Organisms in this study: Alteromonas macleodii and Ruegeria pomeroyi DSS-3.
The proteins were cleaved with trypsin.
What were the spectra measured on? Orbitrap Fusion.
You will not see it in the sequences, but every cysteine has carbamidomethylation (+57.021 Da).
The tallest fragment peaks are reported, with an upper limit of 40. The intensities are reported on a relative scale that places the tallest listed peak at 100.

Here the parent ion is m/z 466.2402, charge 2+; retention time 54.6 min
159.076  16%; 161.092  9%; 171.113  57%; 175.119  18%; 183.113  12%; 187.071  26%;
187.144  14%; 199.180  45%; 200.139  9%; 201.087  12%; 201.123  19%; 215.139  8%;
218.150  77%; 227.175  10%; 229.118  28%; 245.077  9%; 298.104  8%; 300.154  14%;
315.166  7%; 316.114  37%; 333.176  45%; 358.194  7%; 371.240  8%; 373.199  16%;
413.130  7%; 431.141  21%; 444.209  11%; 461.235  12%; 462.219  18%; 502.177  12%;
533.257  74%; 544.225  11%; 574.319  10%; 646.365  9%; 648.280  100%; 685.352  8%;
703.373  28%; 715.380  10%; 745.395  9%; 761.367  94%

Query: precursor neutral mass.
In daltons, 930.466, from (m/z − 1.00728) × 2.

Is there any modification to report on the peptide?
No reportable modification.

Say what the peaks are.
159.076  internal DA-CO
171.113  b2+
187.071  internal DA
199.180  internal IL-CO
200.139  y2-H2O+
201.087  internal AE
201.123  y2-NH3+
218.150  y2+
227.175  internal IL
229.118  internal LD
245.077  internal ED
298.104  internal DAE-H2O
300.154  internal LDA
315.166  y3-H2O+
316.114  internal DAE
333.176  y3+
431.141  internal DAED
444.209  y4-H2O+
462.219  y4+
533.257  y5+
648.280  y6+
761.367  y7+

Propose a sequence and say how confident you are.
GILDAEDAK (high, 99%)